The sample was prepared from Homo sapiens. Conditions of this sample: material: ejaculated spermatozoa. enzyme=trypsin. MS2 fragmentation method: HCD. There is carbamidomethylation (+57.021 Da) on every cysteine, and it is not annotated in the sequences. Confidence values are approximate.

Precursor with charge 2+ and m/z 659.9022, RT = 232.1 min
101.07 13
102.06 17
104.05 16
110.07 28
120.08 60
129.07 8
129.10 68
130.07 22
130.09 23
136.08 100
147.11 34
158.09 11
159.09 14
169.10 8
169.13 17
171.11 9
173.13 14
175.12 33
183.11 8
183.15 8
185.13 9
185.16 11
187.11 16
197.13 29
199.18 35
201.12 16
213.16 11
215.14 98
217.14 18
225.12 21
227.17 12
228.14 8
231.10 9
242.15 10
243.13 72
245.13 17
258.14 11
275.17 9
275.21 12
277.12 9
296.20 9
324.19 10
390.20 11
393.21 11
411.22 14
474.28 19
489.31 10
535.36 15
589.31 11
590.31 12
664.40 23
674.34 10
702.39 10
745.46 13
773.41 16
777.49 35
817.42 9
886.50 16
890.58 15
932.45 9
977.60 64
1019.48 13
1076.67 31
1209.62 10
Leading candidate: ELVSLIEFLKK
Probability correct: 99%
Close rivals: none found
Modified residues: none; Chemical formula: C63H107N13O17; Theoretical neutral mass: 1317.7908 Da; Intensity explained: 58%; Protein match: Dynein axonemal heavy chain 3 (DNAH3, Q8TD57); Location: 721-731
Peaks accounted for:
a1+	102.06
immonium F	120.08
y1-H2O+	129.10
y1-NH3+	130.09
y1+	147.11
int VS-H2O	169.10
int SL-CO	173.13
int SL-H2O	183.11
int LV-CO	185.16
int VS	187.11
int LI-CO	199.18
int SL	201.12
int LV	213.16
a2+	215.14
b2-H2O+	225.12
int LI	227.17
b2+	243.13
y2+	275.21
int EF	277.12
b3-H2O+	324.19
int IEF	390.20
b4-H2O+	411.22
y8++	489.31
y4+	535.36
y5+	664.40
y6+	777.49
y7+	890.58
y8+	977.60
y9+	1076.67